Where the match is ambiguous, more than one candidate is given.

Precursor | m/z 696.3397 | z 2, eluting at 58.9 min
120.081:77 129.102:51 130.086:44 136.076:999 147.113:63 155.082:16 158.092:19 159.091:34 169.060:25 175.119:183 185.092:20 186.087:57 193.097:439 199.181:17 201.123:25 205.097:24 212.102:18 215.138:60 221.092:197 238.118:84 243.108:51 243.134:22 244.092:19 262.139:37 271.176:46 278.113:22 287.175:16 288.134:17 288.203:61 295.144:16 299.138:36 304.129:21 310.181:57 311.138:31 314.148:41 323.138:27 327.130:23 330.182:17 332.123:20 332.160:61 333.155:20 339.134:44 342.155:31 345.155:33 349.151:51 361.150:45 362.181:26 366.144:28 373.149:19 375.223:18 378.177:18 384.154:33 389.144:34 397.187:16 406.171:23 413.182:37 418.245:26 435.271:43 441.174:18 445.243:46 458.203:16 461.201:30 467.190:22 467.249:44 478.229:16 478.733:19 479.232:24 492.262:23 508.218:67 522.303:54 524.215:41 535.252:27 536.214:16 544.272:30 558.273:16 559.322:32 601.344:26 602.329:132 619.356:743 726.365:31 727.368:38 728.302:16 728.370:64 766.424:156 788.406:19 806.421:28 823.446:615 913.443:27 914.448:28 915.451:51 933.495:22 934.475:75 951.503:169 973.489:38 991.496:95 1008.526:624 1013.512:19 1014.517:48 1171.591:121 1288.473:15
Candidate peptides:
1) GYYGQGFPSFLR (confidence 0.99)
Elemental formula: C67H90N16O17
Monoisotopic mass: 1390.6670 Da
Precursor mass error: -1.5 ppm
Precursor neutral mass: 1390.665 Da
Stretches of unproven order: G1-Y2
Peak assignments: Imm-F = 120.081 | Imm-Y = 136.076 | y1-NH3 = 158.092 | y1 = 175.119 | PS internal = 185.092 | GQ internal = 186.087 | a2 = 193.097 | GF internal = 205.097 | b2 = 221.092 | GQG internal = 243.108 | y2-NH3 = 271.176 | y2 = 288.203 | FPS-H2O internal = 314.148 | FPS internal = 332.160 | QGF internal = 333.155 | YGQ internal = 349.151 | b3-H2O = 366.144 | b3 = 384.154 | YGQG internal = 406.171 | a4 = 413.182 | y3-NH3 = 418.245 | y3 = 435.271 | b4 = 441.174 | PSFL internal = 445.243 | y8-H2O²⁺ = 467.249 | FPSF internal = 479.232 | y4 = 522.303 | y5-H2O = 601.344 | y5-NH3 = 602.329 | y5 = 619.356 | y6 = 766.424 | y7-NH3 = 806.421 | y7 = 823.446 | y8-H2O = 933.495 | y8-NH3 = 934.475 | y8 = 951.503 | y9-NH3 = 991.496 | y9 = 1008.526 | y10 = 1171.591

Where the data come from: Derived from Homo sapiens. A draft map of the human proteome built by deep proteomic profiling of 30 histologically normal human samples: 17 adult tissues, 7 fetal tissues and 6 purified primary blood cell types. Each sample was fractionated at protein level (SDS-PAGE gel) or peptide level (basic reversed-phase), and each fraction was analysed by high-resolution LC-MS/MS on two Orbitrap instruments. Sample conditions: clinical group: histologically normal; time: adult; material: monocytes; extract: basic reversed-phase peptide fractionation; method: basic reversed-phase fractionation, LTQ Orbitrap Elite; fraction: 03. Tandem mass spectra were obtained by HCD.